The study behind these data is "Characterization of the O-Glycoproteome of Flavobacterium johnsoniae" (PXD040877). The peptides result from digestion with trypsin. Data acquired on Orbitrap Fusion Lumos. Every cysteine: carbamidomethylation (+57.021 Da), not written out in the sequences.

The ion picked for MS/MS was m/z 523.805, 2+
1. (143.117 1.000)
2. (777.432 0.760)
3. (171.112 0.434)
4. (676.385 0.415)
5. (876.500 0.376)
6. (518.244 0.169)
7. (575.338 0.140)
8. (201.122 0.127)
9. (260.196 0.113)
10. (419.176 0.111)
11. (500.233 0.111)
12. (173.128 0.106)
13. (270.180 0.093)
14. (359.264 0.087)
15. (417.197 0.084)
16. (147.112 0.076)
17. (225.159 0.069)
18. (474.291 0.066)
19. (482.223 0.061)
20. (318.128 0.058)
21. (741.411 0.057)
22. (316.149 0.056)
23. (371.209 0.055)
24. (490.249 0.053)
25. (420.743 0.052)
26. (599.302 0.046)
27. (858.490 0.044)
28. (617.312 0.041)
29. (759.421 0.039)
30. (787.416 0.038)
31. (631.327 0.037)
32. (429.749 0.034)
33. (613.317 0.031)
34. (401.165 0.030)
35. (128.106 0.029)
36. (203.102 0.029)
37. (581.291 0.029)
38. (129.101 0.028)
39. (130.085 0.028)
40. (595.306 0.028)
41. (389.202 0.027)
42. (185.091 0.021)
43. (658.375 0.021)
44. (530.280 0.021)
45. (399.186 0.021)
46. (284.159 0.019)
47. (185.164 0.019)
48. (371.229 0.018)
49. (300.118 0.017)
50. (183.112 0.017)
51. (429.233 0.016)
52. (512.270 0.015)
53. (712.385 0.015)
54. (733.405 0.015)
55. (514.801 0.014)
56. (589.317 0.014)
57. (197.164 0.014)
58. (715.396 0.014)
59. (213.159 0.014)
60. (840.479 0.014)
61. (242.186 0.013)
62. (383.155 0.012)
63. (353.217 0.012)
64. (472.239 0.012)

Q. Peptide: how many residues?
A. The peptide has 10 residues.

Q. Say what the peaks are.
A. y1 +K at 147.112, y2 +I at 260.196, y3 +V at 359.264, y4 +D at 474.291, y5 +T at 575.338, y6 +T at 676.385, y7 +T at 777.432, y8 +V at 876.500, b2 +GI at 171.112, b3 +V at 270.180, b4 +T at 371.229, b8 at 787.416, y1-H2O at 129.101, y1-NH3 at 130.085, y6-H2O at 658.375, y7-H2O at 759.421, y8-H2O at 858.490, y8-H2O²⁺ at 429.749, b4-H2O at 353.217, a2 at 143.117, a3 at 242.186, p-H2O²⁺ at 514.801, VT-CO internal at 173.128, VT-H2O internal at 183.112, TT-H2O internal at 185.091, IV-CO internal at 185.164, VT internal at 201.122, TT internal at 203.102, IV internal at 213.159, TTD-H2O internal at 300.118, TDV internal at 316.149, TTD internal at 318.128, TTDV internal at 417.197, TTTD internal at 419.176, TDVI internal at 429.233

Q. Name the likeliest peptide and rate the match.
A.
  GIVTTTDVIK	99%

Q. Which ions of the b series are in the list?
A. b2, b3, b4 and b8.

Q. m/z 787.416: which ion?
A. m/z 787.416: b8, the first 8 residues (GIVTTTDV), charge 1+.

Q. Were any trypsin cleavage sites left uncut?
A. Missed sites: 0.

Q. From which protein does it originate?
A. CBS domain containing protein (Fjoh_1068, A5FL09), residues 123 to 132.